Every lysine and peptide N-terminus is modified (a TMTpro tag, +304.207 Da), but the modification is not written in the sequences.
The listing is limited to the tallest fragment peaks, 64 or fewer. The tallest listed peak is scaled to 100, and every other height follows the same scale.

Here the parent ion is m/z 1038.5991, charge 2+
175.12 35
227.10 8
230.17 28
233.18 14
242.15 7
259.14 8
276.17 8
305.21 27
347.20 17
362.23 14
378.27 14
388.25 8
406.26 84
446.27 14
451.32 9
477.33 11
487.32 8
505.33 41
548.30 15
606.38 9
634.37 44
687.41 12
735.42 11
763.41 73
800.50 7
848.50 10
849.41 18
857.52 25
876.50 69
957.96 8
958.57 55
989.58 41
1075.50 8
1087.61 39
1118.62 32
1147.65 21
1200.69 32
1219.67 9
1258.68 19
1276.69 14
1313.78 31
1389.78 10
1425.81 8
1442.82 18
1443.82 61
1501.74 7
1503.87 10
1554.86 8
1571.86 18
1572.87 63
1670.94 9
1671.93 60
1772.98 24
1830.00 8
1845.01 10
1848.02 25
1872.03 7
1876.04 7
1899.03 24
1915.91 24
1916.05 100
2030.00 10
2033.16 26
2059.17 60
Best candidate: TVEELLETGLIQVATR
ID confidence: secure
Calculated monoisotopic mass: 2075.1799 Da
Bond coverage: 14 of 15
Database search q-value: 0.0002
Measured neutral mass: 2075.184 Da
Residues whose order the peaks leave open: I11-Q12
Interpreted peaks:
m/z 175.12: y(1)
m/z 242.15: IQ internal
m/z 259.14: y(2)-NH3
m/z 276.17: y(2)
m/z 305.21: whole tag
m/z 347.20: y(3)
m/z 378.27: a(1)
m/z 406.26: b(1)
m/z 446.27: y(4)
m/z 477.33: a(2)
m/z 487.32: b(2)-H2O
m/z 505.33: b(2)
m/z 606.38: a(3)
m/z 634.37: b(3)
m/z 687.41: y(6)
m/z 735.42: a(4)
m/z 763.41: b(4)
m/z 800.50: y(7)
m/z 848.50: a(5)
m/z 857.52: y(8)
m/z 876.50: b(5)
m/z 958.57: y(9)
m/z 989.58: b(6)
m/z 1087.61: y(10)
m/z 1118.62: b(7)
m/z 1200.69: y(11)
m/z 1219.67: b(8)
m/z 1258.68: b(9)-H2O
m/z 1276.69: b(9)
m/z 1313.78: y(12)
m/z 1389.78: b(10)
m/z 1442.82: y(13)
m/z 1571.86: y(14)
m/z 1670.94: y(15)

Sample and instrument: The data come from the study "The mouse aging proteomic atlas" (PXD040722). The material is from Mus musculus. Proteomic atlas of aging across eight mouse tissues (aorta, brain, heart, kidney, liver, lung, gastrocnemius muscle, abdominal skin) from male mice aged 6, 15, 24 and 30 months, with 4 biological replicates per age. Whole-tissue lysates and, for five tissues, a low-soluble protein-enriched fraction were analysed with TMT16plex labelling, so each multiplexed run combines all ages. Sample conditions: strain: C57BL/6J; genotype: wild type; mixed in run: ages 6, 15, 24 and 30 months. The enzyme used for digestion was trypsin. Instrument for these spectra: Orbitrap Fusion Lumos.